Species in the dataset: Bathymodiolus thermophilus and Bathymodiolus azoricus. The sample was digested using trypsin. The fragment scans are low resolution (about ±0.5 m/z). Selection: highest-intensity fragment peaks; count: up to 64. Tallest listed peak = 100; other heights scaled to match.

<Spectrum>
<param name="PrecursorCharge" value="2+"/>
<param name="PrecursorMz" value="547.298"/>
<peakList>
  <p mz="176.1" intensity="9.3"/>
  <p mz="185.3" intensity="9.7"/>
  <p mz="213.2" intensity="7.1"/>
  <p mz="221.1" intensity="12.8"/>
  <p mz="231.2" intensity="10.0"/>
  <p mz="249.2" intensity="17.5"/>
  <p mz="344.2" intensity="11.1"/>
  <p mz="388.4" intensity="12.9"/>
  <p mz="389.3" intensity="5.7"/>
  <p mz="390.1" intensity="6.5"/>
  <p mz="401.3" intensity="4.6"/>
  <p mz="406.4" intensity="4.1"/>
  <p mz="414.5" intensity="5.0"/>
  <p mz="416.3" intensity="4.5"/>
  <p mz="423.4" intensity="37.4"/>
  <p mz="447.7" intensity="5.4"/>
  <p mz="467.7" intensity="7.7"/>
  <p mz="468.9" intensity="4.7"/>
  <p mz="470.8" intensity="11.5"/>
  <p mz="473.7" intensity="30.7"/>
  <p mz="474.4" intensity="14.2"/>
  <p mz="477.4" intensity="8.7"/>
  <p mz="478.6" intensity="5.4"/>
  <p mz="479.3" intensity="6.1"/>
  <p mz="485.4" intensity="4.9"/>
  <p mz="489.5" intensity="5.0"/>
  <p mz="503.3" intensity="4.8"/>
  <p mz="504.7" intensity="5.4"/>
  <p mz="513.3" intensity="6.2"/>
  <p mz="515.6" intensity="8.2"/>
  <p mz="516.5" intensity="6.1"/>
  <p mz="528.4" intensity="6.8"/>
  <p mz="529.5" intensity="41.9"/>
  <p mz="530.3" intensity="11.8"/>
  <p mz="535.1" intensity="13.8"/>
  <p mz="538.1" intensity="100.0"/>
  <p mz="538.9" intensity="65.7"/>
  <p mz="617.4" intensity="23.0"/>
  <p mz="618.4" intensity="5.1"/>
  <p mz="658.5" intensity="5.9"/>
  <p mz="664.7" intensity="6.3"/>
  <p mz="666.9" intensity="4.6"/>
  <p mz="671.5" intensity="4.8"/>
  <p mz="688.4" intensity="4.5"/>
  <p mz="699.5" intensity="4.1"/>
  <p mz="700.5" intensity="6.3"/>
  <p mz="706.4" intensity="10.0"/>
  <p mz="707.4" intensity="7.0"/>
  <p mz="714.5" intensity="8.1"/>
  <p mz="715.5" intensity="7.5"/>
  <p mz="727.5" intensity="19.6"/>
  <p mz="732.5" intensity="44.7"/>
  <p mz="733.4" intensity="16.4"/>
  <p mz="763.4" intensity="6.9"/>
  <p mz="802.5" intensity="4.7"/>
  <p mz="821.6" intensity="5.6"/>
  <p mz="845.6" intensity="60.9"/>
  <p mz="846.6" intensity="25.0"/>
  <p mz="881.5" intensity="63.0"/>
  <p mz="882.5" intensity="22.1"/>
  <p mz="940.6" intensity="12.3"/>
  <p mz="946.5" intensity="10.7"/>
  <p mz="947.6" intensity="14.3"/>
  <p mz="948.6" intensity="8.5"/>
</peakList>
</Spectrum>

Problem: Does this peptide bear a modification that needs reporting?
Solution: The answer is no.

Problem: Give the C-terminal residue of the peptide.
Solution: Lysine, written K.

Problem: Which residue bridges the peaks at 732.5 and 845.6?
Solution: It works out to 113.1, which fits leucine or isoleucine (L/I) (residue mass 113.1).

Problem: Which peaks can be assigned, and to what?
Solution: 388.4 (y3) | 617.4 (y5) | 732.5 (y6) | 845.6 (y7) | 423.4 (y7^2) | 946.5 (y8) | 473.7 (y8^2) | 249.2 (b2) | 477.4 (b4) | 706.4 (b6) | 947.6 (b8) | 485.4 (y4-H2O) | 714.5 (y6-H2O) | 231.2 (b2-H2O) | 344.2 (b3-H2O) | 688.4 (b6-H2O) | 221.1 (a2) | 538.1 (precursor-H2O^2) | 618.4 (y5 isotope) | 733.4 (y6 isotope) | 846.6 (y7 isotope) | 948.6 (b8 isotope)

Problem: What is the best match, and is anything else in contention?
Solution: {"FTIDNDKLK": "99%"}

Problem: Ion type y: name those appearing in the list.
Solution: y3, y5, y6, y7 and y8.

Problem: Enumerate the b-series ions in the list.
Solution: b2, b4, b6 and b8.

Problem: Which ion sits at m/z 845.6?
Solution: The peak at m/z 845.6 is y7: the last 7 residues (IDNDKLK), charge 1+.